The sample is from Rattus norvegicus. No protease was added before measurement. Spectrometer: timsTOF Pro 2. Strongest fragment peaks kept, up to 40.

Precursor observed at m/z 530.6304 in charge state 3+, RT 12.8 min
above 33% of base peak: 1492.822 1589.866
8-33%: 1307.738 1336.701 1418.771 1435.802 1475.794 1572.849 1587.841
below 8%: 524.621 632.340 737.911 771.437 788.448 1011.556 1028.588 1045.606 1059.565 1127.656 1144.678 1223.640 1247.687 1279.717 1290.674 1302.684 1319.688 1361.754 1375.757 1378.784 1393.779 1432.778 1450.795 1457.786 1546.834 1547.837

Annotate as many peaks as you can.
y9	1045.606
y10	1144.678
y11	1307.738
y12	1378.784
y13	1435.802
y14	1492.822
b13	1302.684
y7-17	771.437
y9-17	1028.588
y10-17	1127.656
y12-17	1361.754
y13-17	1418.771
y14-17	1475.794
y14-18(2+)	737.911
parent-18(3+)	524.621
parent	1589.866

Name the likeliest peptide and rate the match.
#1 PGGAYVTRSSAVRLR 99%

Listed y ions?
y9, y10, y11, y12, y13 and y14.

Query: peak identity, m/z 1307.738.
What appears at m/z 1307.738 is y11, namely the last 11 residues (YVTRSSAVRLR), charge 1+.

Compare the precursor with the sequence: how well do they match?
Calculated m/z 530.6339 implies an error of -6.5 ppm.

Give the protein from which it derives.
Vimentin (Vim, P31000), residues 57 to 71.